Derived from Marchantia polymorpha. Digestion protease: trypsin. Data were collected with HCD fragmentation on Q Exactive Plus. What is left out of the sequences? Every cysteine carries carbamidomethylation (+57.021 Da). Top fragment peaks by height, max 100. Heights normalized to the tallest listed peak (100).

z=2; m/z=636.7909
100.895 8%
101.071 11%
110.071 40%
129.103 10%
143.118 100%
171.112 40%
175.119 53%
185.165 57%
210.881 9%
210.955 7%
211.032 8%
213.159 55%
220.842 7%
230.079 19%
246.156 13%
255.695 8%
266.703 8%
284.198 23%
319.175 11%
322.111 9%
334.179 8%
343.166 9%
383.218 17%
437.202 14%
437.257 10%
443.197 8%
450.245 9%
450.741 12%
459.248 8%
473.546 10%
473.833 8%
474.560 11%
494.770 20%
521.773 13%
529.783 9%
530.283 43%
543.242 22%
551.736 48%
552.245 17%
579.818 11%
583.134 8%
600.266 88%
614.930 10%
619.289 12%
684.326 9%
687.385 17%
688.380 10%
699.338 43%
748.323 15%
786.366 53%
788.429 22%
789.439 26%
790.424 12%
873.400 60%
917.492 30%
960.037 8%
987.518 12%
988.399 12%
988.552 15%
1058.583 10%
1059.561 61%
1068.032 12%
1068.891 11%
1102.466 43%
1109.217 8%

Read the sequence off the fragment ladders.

For precursor m/z 636.7909 and charge 2+: neutral mass 1271.567 Da.

y series read C-terminus first; origin at water plus a proton (19.018):
y1 175.119: +156.101 = R
y2 246.156: +71.037 = A
y3 383.218: +137.062 = H
y4 543.242: +160.024 = C(+57.02)
y5 600.266: +57.024 = G
y6 699.338: +99.072 = V
y7 786.366: +87.028 = S
y8 873.400: +87.034 = S
y10 1102.466: +229.066 = maybe D + N; order not shown
Subtract the last y ion from the whole peptide (MH+): 170.11 = maybe A + V, or G + L/I; order not shown

These singly charged ions give only part of the sequence: {170.11}{229.066}SSVGCHAR.

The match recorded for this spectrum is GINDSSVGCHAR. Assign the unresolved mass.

GI weighs 170.106, for the gap of 170.11.
ND weighs 229.070, for the gap of 229.066.
Calculated mass 1271.568 Da; observed 1271.567 Da.

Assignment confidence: 99%
Fragment matches:
* 143.118 = a_2
* 600.266 = y_5
* 873.400 = y_8
* 175.119 = y_1
* 786.366 = y_7
* 551.736 = y_10²⁺
* 1102.466 = y_10
* 699.338 = y_6
* 110.071 = immonium H
* 171.112 = b_2
* 543.242 = y_4
* 230.079 = internal ND
* 383.218 = y_3
* 437.202 = y_8²⁺
* 246.156 = y_2